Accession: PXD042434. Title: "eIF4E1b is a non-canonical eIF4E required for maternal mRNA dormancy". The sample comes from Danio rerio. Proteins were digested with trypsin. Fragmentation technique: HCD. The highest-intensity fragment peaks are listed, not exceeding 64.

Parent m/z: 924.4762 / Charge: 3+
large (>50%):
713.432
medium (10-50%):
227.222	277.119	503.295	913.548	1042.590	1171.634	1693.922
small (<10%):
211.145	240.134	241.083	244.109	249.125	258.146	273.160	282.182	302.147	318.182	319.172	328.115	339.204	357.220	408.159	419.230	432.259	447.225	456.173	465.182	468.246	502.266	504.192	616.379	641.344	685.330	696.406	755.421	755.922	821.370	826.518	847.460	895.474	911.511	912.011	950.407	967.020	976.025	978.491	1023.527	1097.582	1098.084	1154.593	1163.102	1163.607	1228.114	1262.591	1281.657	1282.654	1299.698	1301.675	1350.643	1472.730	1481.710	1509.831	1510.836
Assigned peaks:
m/z 319.172: y3 +SGR
m/z 432.259: y4 +L
m/z 503.295: y5 +A
m/z 616.379: y6 +I
m/z 713.432: y7 +P
m/z 357.220: y7++
m/z 826.518: y8 +I
m/z 913.548: y9 +S
m/z 1042.590: y10 +E
m/z 1171.634: y11 +E
m/z 1299.698: y12 +Q
m/z 1509.831: y14 +PI
m/z 755.421: y14++
m/z 1693.922: y16 +PS
m/z 847.460: y16++
m/z 911.511: y17++ +K
m/z 976.025: y18++ +E
m/z 1097.582: y20++ +GW
m/z 1163.102: y21++ +M
m/z 318.182: b3 +GIF
m/z 447.225: b4 +E
m/z 821.370: b7 +MGW
m/z 950.407: b8 +E
m/z 1262.591: b11 +KPS
m/z 1472.730: b13 +PI
m/z 302.147: y3-NH3
m/z 696.406: y7-NH3
m/z 641.344: y12-H2O++
m/z 967.020: y18-H2O++
m/z 419.230: a4
m/z 211.145: int(PI)
m/z 240.134: int(EK-H2O)
m/z 244.109: int(GW)
m/z 249.125: int(FE-CO)
m/z 258.146: int(EK)
m/z 277.119: int(FE)
m/z 282.182: int(PIA)
m/z 339.204: int(PIQ)
m/z 408.159: int(FEM)
m/z 465.182: int(FEMG)
m/z 468.246: int(PIQE)
m/z 504.192: int(EMGW)
m/z 755.922: y14++ isotope
m/z 912.011: y17++ isotope
m/z 1098.084: y20++ isotope
m/z 1163.607: y21++ isotope
m/z 1510.836: y14 isotope
Peptide call: GIFEMGWEKPSPIQEESIPIALSGR (prob. 0.99)
PTMs: none | Elemental formula: C125H195N31O38S | Calculated monoisotopic mass: 2770.4000 Da | Precursor mass error: +2.4 ppm | Backbone bonds with an ion: 17 of 24 | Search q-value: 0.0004 | Neutral mass: 2770.407 Da | Cleavage: one end was not made by the enzyme